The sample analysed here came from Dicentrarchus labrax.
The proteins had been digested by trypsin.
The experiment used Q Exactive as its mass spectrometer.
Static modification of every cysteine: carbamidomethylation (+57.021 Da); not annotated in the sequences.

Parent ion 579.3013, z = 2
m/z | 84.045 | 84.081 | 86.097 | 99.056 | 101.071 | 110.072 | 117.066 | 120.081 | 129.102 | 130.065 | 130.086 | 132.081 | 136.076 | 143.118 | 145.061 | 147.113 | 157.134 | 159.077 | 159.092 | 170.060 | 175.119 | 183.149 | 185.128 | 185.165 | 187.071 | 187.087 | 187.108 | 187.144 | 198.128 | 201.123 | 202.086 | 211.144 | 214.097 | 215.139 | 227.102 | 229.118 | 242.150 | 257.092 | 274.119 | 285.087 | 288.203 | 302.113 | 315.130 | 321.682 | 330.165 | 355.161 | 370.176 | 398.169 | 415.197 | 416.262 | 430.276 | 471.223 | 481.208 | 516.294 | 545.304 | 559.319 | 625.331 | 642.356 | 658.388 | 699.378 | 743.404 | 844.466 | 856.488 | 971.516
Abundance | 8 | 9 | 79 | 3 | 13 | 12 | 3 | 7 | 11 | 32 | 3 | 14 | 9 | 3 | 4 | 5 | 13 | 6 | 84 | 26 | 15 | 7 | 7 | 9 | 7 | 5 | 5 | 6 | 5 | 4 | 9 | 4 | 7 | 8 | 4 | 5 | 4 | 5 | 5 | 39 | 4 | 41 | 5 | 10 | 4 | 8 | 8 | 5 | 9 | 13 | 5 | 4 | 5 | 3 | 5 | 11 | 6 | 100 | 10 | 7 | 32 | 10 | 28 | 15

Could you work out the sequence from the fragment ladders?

The neutral mass of the precursor (m/z 579.3013, 2+) is 1156.588 Da.

Starting from water plus a proton (19.018), the y series reads from the C-terminus:
y1 175.119: +156.101 = R
y2 288.203: +113.084 = L/I
y3 416.262: +128.059 = Q
y4 545.304: +129.042 = E
y5 642.356: +97.052 = P
y6 743.404: +101.048 = T
y7 856.488: +113.084 = L/I
y8 971.516: +115.028 = D
From the final y ion to the whole peptide (MH+): 186.08 = W

The b ladder begins at 1.007 (a proton) and is read from the N-terminus:
b2 302.113: +301.106 = a gap that could be D + W
b3 415.197: +113.084 = L/I

The peptide that matches is WDLTPEQIR, with a calculated mass of 1156.588 Da. The mass differences alone cannot distinguish L from I.

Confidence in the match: high
Peaks accounted for:
- y1 +R, 175.119
- y2 +I, 288.203
- y3 +Q, 416.262
- y4 +E, 545.304
- y5 +P, 642.356
- y5^2, 321.682
- y6 +T, 743.404
- y7 +L, 856.488
- y8 +D, 971.516
- b2 +WD, 302.113
- b3 +L, 415.197
- y5-17, 625.331
- a2, 274.119
- internal-LT-28, 187.144
- internal-DL-28, 201.123
- internal-LT, 215.139
- internal-PE, 227.102
- internal-DL, 229.118
- internal-QI, 242.150
- internal-DLT, 330.165
- internal-PEQ, 355.161
- immonium E-18, 84.045
- immonium L/I, 86.097
- immonium Q, 101.071
- immonium W, 159.092